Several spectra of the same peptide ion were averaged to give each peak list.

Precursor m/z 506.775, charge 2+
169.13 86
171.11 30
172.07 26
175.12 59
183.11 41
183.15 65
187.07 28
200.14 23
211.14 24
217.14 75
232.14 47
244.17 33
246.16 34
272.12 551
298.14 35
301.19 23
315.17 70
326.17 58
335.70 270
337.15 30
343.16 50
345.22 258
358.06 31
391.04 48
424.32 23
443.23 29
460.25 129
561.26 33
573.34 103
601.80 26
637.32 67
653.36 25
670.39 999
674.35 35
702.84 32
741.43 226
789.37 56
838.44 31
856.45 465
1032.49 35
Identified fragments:
* 175.12 = y1 +R
* 232.14 = y2 +G
* 345.22 = y3 +I
* 460.25 = y4 +D
* 573.34 = y5 +I
* 670.39 = y6 +P
* 335.70 = y6(2+)
* 741.43 = y7 +A
* 856.45 = y8 +D
* 272.12 = b3 +GVD
* 343.16 = b4 +A
* 653.36 = y6-17
* 315.17 = a4
* 171.11 = internal IG
* 183.15 = internal PI-28
* 187.07 = internal DA
* 211.14 = internal PI
* 326.17 = internal PID
Sequence: GVDAPIDIGR
ID confidence: near certain
Modified residues: none
Chemical formula: C43H73N13O15
Bond coverage: 8 of 9
From protein: NAD-dependent dihydropyrimidine dehydrogenase subunit PreT (preT, P76440)
Species: Escherichia coli
Order not fixed by the main ion series: G1-V2

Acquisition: Sampled organism(s): Escherichia coli. Fragmentation by HCD.